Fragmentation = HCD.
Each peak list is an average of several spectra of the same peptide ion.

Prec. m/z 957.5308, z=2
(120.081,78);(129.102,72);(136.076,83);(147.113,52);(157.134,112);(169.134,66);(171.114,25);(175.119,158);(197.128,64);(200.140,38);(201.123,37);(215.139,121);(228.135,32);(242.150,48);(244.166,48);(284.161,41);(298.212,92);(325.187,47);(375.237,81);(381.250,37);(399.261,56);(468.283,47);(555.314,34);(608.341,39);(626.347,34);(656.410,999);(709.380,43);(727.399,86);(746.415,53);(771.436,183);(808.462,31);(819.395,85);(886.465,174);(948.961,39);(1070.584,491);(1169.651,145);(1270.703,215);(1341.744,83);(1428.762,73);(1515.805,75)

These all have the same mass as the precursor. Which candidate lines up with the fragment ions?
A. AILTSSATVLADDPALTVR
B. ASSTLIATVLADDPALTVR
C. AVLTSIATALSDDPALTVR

Result: A, AILTSSATVLADDPALTVR.

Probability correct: 0.99
Identified fragments: a2 (157.134); y1 (175.119); internal-LT-H2O (197.128); internal-TV (201.123); internal-LT (215.139); b3 (298.212); y3 (375.237); b4-H2O (381.250); b4 (399.261); b5-H2O (468.283); b6-H2O (555.314); b7-H2O (626.347); y6 (656.410); b8-H2O (727.399); y7 (771.436); y8 (886.465); y10 (1070.584); y11 (1169.651); y12 (1270.703); y13 (1341.744); y14 (1428.762); y15 (1515.805)